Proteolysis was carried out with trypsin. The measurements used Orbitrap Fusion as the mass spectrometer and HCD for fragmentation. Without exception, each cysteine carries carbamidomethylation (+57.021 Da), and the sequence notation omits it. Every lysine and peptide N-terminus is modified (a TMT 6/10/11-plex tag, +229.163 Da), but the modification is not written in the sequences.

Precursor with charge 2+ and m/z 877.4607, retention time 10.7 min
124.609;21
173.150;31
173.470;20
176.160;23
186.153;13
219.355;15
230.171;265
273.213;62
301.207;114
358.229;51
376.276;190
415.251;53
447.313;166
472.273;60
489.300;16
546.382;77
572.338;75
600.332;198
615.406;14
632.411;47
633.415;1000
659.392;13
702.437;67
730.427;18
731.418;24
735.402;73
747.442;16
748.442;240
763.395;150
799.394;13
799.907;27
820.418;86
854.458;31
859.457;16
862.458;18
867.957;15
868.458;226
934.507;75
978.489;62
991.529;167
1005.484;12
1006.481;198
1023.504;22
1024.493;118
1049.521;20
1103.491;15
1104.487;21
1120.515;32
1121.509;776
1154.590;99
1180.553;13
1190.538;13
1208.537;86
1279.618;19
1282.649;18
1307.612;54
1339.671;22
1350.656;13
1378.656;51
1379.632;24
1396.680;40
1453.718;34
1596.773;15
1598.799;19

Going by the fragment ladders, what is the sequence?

Precursor at m/z 877.4607 and 2+, hence neutral mass 1752.907 Da.

y-ion series, C-terminus onward, starting at 19.018 (water plus a proton):
y1 376.276: +357.258 = K(+229.16)
y2 447.313: +71.037 = A
y3 546.382: +99.069 = V
y4 633.415: +87.033 = S
y5 748.442: +115.027 = maybe D
y? 934.507: +186.065 = tentatively W, or A + D, or E + G, order unknown
y? 991.529: +57.022 = G
y? 1154.590: +163.061 = Y
y? 1282.649: +128.059 = Q
y? 1339.671: +57.022 = G
y? 1453.718: +114.047 = maybe N, or G + G
The whole peptide (MH+) lies 300.20 above the last y ion, matching A with the terminal +229.16

b ladder, starting at 1.007 for a proton, read from the N-terminus:
b1 301.207: +300.200 = A with the terminal +229.16
b2 358.229: +57.022 = G
b3 415.251: +57.022 = G
b4 472.273: +57.022 = G
b5 600.332: +128.059 = Q
b6 763.395: +163.063 = Y
b7 820.418: +57.023 = G
b? 1006.481: +186.063 = tentatively W, or A + D, or E + G, order unknown
b? 1121.509: +115.028 = maybe D
b? 1208.537: +87.028 = S
b? 1307.612: +99.075 = V
b? 1378.656: +71.044 = A
Whole peptide (MH+, less water) minus the last b ion: 357.25 = K(+229.16)

The steps fix AGGGQYG[186.063 Da][115.028 Da]SVAK, where a mass stands for residues that they leave open.

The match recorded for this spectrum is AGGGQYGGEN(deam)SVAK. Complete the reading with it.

GE accounts for the 186.063 gap (calc. 186.064).
N(deam) accounts for the 115.028 gap (calc. 115.027).
Its calculated mass is 1752.905 Da, and the precursor gives 1752.907.

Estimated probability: 99%
Peak labels: 230.171 is intact tag; 273.213 is a1; 301.207 is b1; 358.229 is b2; 376.276 is y1; 415.251 is b3; 447.313 is y2; 472.273 is b4; 546.382 is y3; 572.338 is a5; 600.332 is b5; 615.406 is y4-18; 633.415 is y4; 730.427 is y5-18; 731.418 is y5-17; 735.402 is a6; 748.442 is y5; 763.395 is b6; 820.418 is b7; 868.458 is p-18^2; 934.507 is y7; 978.489 is a9; 991.529 is y8; 1006.481 is b9; 1103.491 is b10-18; 1104.487 is b10-17; 1121.509 is b10; 1154.590 is y9; 1180.553 is a11; 1190.538 is b11-18; 1208.537 is b11; 1279.618 is a12; 1282.649 is y10; 1307.612 is b12; 1339.671 is y11; 1350.656 is a13; 1378.656 is b13; 1453.718 is y13